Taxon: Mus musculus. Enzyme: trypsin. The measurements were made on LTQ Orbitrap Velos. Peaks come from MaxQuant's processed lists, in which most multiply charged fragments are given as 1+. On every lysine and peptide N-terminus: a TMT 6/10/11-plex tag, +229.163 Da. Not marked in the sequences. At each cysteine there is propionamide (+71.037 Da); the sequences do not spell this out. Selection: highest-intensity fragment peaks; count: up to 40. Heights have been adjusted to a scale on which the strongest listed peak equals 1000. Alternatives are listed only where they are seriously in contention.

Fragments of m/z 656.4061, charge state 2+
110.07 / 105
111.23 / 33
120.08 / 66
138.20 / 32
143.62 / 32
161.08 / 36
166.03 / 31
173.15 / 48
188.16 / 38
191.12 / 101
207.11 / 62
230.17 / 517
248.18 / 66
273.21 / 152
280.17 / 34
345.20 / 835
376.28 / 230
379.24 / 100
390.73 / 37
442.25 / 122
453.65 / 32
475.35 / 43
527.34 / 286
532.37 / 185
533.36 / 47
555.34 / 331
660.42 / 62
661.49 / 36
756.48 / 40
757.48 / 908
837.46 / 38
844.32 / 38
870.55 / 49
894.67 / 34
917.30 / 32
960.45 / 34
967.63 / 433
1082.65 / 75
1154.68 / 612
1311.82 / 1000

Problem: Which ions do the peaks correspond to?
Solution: 376.28 y1 | 475.35 y2 | 532.37 y3 | 660.42 y4 | 757.48 y5 | 379.24 y5^2 | 967.63 y7 | 345.20 b1 | 442.25 b2 | 555.34 b3 | 837.46 b6 | 527.34 a3 | 1311.82 precursor | 230.17 cleaved tag

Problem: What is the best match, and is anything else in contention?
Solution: DPLPQGVK
Confidence: 99%